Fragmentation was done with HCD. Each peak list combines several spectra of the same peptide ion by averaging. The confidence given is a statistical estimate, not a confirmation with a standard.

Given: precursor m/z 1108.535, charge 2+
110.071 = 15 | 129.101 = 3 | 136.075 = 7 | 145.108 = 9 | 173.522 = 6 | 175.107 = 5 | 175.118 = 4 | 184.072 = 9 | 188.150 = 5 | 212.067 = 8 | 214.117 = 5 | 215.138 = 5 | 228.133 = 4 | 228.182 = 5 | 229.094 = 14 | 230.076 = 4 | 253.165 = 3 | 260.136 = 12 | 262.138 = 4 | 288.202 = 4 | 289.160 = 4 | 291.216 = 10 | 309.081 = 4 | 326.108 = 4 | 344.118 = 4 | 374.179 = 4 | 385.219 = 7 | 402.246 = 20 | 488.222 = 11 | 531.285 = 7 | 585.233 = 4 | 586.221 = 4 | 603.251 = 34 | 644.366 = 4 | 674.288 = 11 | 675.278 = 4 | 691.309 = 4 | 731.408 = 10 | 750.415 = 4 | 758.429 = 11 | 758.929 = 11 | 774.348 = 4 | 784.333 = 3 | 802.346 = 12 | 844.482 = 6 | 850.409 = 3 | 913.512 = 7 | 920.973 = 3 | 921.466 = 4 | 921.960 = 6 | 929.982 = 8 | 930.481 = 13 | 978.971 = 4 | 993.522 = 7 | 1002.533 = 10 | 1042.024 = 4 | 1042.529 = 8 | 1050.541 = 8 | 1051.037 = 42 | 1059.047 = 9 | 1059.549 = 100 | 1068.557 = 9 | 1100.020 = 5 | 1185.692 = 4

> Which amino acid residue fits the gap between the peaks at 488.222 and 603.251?
They sit 115.029 apart, and that matches aspartate (D) (residue mass 115.027).

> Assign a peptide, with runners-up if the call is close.
(itraq4)-DNNDAQMK(itraq4)S(ph)LSIELRN, highly likely

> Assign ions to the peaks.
{"cleaved tag": 145.108, "int. NN": 229.094, "int. ND": 230.076, "b1+": 260.136, "y2+": 289.160, "int. NND": 344.118, "b2+": 374.179, "y3-NH3+": 385.219, "y3+": 402.246, "b3+": 488.222, "y4+": 531.285, "b4-H2O+": 585.233, "b4-NH3+": 586.221, "b4+": 603.251, "y5+": 644.366, "b5+": 674.288, "y6+": 731.408, "y12-H3PO4++": 758.429, "y12-H3PO4++ 13C": 758.929, "a6+": 774.348, "b6-H2O+": 784.333, "b6+": 802.346, "y7+": 844.482, "y8-H3PO4+": 913.512, "y14++": 921.960, "y15-H3PO4++": 929.982, "y15-H3PO4++ 13C": 930.481, "y15++": 978.971, "b15-H3PO4++": 993.522, "parent-H3PO4++": 1059.549, "parent-NH3++": 1100.020}

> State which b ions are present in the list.
b1, b2, b3, b4, b5 and b6.